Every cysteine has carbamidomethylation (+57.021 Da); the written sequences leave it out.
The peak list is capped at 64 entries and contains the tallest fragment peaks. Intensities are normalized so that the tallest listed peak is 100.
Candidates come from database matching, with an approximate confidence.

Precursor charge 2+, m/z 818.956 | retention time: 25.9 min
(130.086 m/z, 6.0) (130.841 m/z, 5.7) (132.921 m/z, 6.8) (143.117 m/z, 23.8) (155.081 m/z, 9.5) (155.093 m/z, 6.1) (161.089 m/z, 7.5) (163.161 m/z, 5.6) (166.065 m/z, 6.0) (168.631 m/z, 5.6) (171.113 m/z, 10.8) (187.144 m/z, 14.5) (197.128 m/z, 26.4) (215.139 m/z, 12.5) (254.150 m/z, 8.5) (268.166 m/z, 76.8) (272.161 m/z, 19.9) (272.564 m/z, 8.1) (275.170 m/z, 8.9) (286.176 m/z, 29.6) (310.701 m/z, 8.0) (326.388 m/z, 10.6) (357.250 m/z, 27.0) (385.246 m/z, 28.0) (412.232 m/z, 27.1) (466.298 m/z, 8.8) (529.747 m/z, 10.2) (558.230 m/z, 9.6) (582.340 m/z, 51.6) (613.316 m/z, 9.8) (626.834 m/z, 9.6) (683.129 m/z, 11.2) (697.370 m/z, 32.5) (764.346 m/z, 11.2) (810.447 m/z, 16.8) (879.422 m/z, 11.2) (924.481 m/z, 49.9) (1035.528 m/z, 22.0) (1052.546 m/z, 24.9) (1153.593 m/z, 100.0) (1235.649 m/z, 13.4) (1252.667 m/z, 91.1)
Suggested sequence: LTAVVTQNIDGLHQK (near certain, 99%)
PTMs: none | Chemical formula: C71H121N21O23 | Share of listed intensity explained: 84% | Cleavages seen: 11 of 14 | From protein: NAD-dependent protein deacetylase (cobB, B0MBI7) | Protein's organism: Anaerostipes caccae | Observed mass: 1635.897 Da
Explained peaks: {"y1-NH3": 130.086, "int AV-CO": 143.117, "int AV": 171.113, "a2": 187.144, "b2-H2O": 197.128, "b2": 215.139, "int TAV-H2O": 254.150, "b3-H2O": 268.166, "int TAV": 272.161, "y2": 275.170, "b3": 286.176, "a4": 357.250, "b4": 385.246, "y3": 412.232, "b5-H2O": 466.298, "y5": 582.340, "y11²⁺": 626.834, "y6": 697.370, "y7": 810.447, "y8": 924.481, "y9-NH3": 1035.528, "y9": 1052.546, "y10": 1153.593, "y11-NH3": 1235.649, "y11": 1252.667}

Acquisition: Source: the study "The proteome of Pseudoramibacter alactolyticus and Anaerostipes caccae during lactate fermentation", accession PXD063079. Organisms in this study: Anaerostipes caccae and Pseudoramibacter alactolyticus. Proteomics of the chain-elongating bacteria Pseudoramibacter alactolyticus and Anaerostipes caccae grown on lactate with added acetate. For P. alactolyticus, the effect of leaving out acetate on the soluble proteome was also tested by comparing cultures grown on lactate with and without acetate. Sample details: material: cells; time: mid-exponential phase. Peptides were produced with trypsin as the protease. These are HCD spectra acquired on Q Exactive.